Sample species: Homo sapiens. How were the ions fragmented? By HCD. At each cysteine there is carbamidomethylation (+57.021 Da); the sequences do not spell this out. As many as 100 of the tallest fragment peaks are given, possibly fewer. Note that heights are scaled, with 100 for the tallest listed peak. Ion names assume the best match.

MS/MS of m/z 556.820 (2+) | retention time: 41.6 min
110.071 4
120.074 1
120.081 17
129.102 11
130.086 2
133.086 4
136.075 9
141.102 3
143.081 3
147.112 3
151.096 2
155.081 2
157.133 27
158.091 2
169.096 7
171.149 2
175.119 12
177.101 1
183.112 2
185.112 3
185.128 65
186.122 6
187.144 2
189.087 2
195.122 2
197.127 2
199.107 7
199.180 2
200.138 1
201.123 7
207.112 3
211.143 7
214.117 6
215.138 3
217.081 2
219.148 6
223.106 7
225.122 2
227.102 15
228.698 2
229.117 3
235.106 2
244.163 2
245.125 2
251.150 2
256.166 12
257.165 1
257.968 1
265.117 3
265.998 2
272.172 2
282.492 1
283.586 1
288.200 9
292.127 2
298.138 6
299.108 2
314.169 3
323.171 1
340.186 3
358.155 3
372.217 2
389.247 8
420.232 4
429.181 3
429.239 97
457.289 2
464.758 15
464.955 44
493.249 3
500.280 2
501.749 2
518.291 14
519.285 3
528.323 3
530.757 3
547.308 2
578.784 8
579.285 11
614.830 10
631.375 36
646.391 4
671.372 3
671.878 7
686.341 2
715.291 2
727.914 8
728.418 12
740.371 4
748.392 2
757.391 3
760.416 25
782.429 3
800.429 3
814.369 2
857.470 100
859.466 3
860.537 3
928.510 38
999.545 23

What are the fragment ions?
141.102 = internal-AP-CO, 143.081 = internal-AA, 157.133 = a2, 158.091 = y1-NH3, 169.096 = internal-AP, 175.119 = y1, 185.128 = b2, 187.144 = internal-TL-CO, 197.127 = internal-TL-H2O, 199.107 = internal-PE-CO, 215.138 = internal-TL, 227.102 = internal-PE, 256.166 = b3, 288.200 = y2, 298.138 = internal-APE, 340.186 = internal-PEL, 389.247 = y3, 420.232 = y7-H2O^2, 429.239 = y7^2, 464.758 = y8^2, 500.280 = y9^2, 518.291 = y4, 631.375 = y5, 760.416 = y6, 857.470 = y7, 928.510 = y8, 999.545 = y9

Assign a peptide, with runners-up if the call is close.
IAAPELETLR
Assignment confidence: 99%